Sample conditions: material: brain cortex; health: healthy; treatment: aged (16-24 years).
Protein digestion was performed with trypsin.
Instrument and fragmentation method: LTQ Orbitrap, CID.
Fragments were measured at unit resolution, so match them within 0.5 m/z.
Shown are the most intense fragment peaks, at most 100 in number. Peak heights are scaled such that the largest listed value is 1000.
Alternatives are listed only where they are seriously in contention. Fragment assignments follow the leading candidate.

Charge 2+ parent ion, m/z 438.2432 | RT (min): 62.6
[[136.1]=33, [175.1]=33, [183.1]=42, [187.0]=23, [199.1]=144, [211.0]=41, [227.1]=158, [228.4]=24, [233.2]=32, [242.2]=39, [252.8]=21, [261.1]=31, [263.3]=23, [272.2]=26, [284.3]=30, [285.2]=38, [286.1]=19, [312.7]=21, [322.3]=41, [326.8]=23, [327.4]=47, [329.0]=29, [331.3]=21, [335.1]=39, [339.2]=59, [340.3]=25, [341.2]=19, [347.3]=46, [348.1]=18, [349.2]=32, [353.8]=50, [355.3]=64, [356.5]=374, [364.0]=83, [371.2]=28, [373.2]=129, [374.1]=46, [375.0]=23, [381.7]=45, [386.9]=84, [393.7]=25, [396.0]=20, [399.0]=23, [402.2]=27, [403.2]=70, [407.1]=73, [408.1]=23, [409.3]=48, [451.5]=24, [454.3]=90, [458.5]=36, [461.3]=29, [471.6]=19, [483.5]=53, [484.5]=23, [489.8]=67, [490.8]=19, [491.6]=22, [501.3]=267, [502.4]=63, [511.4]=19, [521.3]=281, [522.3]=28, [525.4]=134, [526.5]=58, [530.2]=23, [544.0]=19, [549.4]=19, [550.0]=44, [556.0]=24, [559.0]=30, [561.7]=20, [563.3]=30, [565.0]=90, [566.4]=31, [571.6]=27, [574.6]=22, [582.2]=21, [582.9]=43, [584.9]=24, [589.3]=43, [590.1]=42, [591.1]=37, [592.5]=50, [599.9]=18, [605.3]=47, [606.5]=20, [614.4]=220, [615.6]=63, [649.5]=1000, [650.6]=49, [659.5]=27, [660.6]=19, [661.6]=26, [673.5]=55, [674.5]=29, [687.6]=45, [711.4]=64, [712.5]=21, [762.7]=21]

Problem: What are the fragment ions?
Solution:
ion	m/z
y1 +R	175.1
y2 +C[+57.0215]	335.1
y4 +VS	521.3
y6 +GA	649.5
b2 +LL	227.1
b3 +G	284.3
b4 +A	355.3
b5 +V	454.3
a2	199.1
y4 isotope	522.3
y6 isotope	650.6

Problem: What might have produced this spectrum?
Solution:
  LLGAVSC[+57.0215]R: high

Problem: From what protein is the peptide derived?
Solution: G-protein coupled receptor 37-like 1 (GPR37L1, Q17QD8), residues 197 to 204.